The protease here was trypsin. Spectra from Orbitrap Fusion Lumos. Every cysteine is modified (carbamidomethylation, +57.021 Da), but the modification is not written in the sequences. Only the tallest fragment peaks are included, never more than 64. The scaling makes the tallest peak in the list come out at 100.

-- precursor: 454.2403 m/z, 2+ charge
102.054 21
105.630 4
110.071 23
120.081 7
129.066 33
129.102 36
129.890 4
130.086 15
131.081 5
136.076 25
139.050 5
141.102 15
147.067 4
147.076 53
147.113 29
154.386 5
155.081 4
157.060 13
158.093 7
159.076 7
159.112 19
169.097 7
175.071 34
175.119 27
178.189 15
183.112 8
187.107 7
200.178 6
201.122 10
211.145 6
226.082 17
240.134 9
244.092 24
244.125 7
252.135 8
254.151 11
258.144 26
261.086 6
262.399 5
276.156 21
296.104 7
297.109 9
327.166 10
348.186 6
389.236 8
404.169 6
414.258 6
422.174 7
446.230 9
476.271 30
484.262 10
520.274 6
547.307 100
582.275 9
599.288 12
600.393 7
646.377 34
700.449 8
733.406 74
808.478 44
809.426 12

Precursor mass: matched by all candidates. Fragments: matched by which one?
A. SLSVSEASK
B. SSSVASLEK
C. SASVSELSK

B, peptide SSSVASLEK. Count the b and y ions that match: 2 for A, 8 for B and 3 for C.

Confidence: 99%
Ions assigned:
102.054 → E immonium
129.102 → y1-H2O
130.086 → y1-NH3
131.081 → internal-AS-CO
147.076 → a2
147.113 → y1
157.060 → b2-H2O
159.076 → internal-AS
159.112 → internal-SV-CO
169.097 → internal-SV-H2O
175.071 → b2
183.112 → internal-SL-H2O
187.107 → internal-SV
201.122 → internal-SL
244.092 → b3-H2O
258.144 → y2-H2O
276.156 → y2
389.236 → y3
476.271 → y4
547.307 → y5
646.377 → y6
733.406 → y7